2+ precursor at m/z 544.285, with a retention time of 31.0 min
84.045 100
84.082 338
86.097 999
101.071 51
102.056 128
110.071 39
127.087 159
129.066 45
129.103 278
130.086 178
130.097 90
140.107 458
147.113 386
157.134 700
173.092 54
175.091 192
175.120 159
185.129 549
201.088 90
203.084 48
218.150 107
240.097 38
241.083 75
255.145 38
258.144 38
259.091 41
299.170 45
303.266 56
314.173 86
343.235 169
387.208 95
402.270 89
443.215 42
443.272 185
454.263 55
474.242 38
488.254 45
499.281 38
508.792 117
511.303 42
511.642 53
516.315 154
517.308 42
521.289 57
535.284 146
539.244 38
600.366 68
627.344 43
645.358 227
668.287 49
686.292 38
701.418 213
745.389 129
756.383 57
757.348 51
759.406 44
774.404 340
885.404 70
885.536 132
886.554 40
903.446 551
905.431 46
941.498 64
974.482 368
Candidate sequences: {"LAEEENK[+56.0262]AK": "fairly high"}
Chemical formula: C46H78N12O18
Explained intensity: 65%
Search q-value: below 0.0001
Protein match: Peptidyl-prolyl cis-trans isomerase FKBP4 (FKBP4, Q02790)
Neutral mass: 1086.555 Da
Order not fixed by the main ion series: none
Peak identities:
* 84.045 = immonium E-H2O
* 84.082 = immonium K-NH3
* 86.097 = immonium L/I
* 102.056 = immonium E
* 129.103 = y1-H2O
* 130.086 = y1-NH3
* 147.113 = y1
* 157.134 = a2
* 173.092 = AE-CO internal
* 185.129 = b2
* 201.088 = AE internal
* 218.150 = y2
* 241.083 = EE-H2O internal
* 259.091 = EE internal
* 299.170 = NK[+56.0262] internal
* 314.173 = b3
* 402.270 = y3
* 443.215 = b4
* 516.315 = y4
* 535.284 = precursor-H2O++
* 627.344 = y5-H2O
* 645.358 = y5
* 668.287 = b6-H2O
* 774.404 = y6
* 903.446 = y7
* 974.482 = y8

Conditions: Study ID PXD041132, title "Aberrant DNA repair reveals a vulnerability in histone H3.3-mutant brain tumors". Sample species: Homo sapiens. Conditions of this sample: strain: U2OS; material: cells (histone gel bands from total extract). Digestion enzyme: trypsin. Precursors were fragmented using HCD; instrument: Q Exactive HF.